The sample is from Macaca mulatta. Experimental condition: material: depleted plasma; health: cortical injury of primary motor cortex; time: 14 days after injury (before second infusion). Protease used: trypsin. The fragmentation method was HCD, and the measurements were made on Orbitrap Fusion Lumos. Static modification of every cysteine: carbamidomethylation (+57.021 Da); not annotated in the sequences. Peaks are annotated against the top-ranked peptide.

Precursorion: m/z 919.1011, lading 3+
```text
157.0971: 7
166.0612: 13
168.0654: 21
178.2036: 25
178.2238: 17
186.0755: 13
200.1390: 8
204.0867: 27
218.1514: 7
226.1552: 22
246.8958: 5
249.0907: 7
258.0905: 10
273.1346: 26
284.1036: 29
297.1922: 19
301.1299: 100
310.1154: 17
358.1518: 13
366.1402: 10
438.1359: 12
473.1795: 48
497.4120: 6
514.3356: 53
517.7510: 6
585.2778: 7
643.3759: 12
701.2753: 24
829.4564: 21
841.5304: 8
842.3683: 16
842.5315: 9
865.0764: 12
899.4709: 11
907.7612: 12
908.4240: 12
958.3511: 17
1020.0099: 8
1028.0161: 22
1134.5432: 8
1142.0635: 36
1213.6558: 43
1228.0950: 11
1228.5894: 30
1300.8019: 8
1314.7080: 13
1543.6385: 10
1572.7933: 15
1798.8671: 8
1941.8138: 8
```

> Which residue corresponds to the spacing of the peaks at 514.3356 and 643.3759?
The two peaks differ by 129.0403; this matches glutamate (E), residue mass 129.0426.

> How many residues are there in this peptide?
Residue count: 24.

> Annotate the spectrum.
218.1514 is y2 | 514.3356 is y5 | 643.3759 is y6 | 829.4564 is y7 | 1213.6558 is y11 | 1314.7080 is y12 | 1572.7933 is y14 | 899.4709 is y16++ | 1028.0161 is y18++ | 1142.0635 is y20++ | 1228.0950 is y22++ | 301.1299 is b2 | 358.1518 is b3 | 473.1795 is b4 | 701.2753 is b6 | 958.3511 is b8 | 200.1390 is y2-H2O | 273.1346 is a2 | 226.1552 is internal PK | 258.0905 is internal PC | 297.1922 is internal PAK | 310.1154 is internal HGD | 1228.5894 is y22++ isotope

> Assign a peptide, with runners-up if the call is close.
YHGDPMPCPKEETPTSVWEPAKAK (confidence 0.99)

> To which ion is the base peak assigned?
Assignment for m/z 301.1299: b2, i.e. the first 2 residues (YH), charge 1+.